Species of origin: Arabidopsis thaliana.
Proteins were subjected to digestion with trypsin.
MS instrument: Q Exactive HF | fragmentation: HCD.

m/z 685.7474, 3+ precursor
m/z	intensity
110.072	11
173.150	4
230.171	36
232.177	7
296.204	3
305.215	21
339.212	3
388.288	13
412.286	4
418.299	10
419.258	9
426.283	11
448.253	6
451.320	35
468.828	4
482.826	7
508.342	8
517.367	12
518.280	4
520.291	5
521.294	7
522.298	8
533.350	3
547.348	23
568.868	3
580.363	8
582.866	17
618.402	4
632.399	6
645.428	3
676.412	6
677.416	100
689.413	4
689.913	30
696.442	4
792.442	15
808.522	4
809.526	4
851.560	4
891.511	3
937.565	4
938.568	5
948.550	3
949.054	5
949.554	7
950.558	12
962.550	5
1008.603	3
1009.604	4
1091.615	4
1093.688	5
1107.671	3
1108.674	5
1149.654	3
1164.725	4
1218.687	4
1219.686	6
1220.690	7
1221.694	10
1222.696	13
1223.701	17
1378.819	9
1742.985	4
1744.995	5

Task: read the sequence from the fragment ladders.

The neutral mass of the precursor (m/z 685.7474, 3+) is 2054.220 Da.

y series from the C-terminal end, starting value H2O + H+ (19.018):
y1 451.320: +432.302 = K(+304.21)
y2 580.363: +129.043 = E
y3 677.416: +97.053 = P
y4 792.442: +115.026 = D
y5 891.511: +99.069 = V
y6 962.550: +71.039 = A
From the last y ion to the whole peptide (MH+): 1092.68 = a stretch of undetermined residues

In the b series, reading runs from the N-terminus and begins at a proton (1.007):
b1 419.258: +418.251 = N with the terminal +304.21
b2 851.560: +432.302 = K(+304.21)
b4 1093.688: +242.128 = possibly E + L/I (order not shown)
b5 1164.725: +71.037 = A
b7 1378.819: +214.094 = possibly D + V (order not shown)
Remaining mass between the last b ion and MH+ - H2O: 658.40 = a stretch of undetermined residues

Together the steps give (+304.21)-NK(+304.21)[gap 242.128]AVDPEK(+304.21), with each open stretch written as its mass.

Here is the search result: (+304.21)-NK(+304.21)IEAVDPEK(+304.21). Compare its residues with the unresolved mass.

242.128: IE, 242.127 by calculation
Its calculated mass is 2054.219 Da, and the precursor gives 2054.220.

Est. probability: 0.99
Annotation:
ion	m/z
y1	451.32
y2	580.36
y3	677.42
y3²⁺	339.21
y4	792.44
y5	891.51
y6	962.55
b1	419.26
b2	851.56
b2²⁺	426.28
b3²⁺	482.83
b4	1093.69
b4²⁺	547.35
b5	1164.73
b5²⁺	582.87
b6²⁺	632.40
b7	1378.82
b7²⁺	689.91
cleaved tag	305.22